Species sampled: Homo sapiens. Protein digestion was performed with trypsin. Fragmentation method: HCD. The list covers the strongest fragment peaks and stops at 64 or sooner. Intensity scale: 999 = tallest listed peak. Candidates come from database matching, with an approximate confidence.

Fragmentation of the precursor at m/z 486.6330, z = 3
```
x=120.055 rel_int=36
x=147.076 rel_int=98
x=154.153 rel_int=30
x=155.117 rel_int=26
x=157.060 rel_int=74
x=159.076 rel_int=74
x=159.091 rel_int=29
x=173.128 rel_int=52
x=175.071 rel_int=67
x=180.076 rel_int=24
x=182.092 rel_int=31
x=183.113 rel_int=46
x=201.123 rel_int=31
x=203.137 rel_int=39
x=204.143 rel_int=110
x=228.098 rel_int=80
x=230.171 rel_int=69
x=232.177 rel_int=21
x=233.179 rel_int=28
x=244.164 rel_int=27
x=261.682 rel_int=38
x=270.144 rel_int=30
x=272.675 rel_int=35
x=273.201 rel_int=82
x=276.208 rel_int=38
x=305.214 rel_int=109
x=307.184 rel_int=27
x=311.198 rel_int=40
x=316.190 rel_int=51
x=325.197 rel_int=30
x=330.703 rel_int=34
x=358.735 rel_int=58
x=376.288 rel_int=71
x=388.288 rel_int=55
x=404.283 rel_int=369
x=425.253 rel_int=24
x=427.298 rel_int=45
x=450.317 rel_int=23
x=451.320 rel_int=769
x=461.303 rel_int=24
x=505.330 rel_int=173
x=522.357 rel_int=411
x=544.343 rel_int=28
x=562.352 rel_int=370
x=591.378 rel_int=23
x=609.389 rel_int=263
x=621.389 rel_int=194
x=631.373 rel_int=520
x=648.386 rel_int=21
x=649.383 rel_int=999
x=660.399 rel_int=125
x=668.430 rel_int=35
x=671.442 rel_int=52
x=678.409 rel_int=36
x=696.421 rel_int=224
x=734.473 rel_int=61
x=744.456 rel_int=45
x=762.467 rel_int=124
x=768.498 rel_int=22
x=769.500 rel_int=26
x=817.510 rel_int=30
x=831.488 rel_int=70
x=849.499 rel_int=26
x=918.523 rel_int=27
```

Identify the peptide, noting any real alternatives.
1) [+304.2071]-VTGSLSSAK[+304.2071], probability 99%

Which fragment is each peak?
147.08 int. SS-CO
157.06 int. SS-H2O
159.08 int. TG
173.13 int. SL-CO
175.07 int. SS
183.11 int. SL-H2O
201.12 int. SL
261.68 y2^2
305.21 tag ion
376.29 a1
404.28 b1
451.32 y1
505.33 b2
522.36 y2
544.34 b3-H2O
562.35 b3
591.38 y3-H2O
609.39 y3
621.39 a4
631.37 b4-H2O
649.38 b4
678.41 y4-H2O
696.42 y4
734.47 a5
744.46 b5-H2O
762.47 b5
831.49 b6-H2O
849.50 b6
918.52 b7-H2O

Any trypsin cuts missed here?
Zero missed sites.

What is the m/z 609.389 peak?
The signal at m/z 609.389 corresponds to y3, namely the last 3 residues (SAK), charge 1+.

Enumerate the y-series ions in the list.
y1, y2, y3 and y4.

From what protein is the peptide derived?
Flap endonuclease 1 (FEN1, P39748), residues 346 to 354.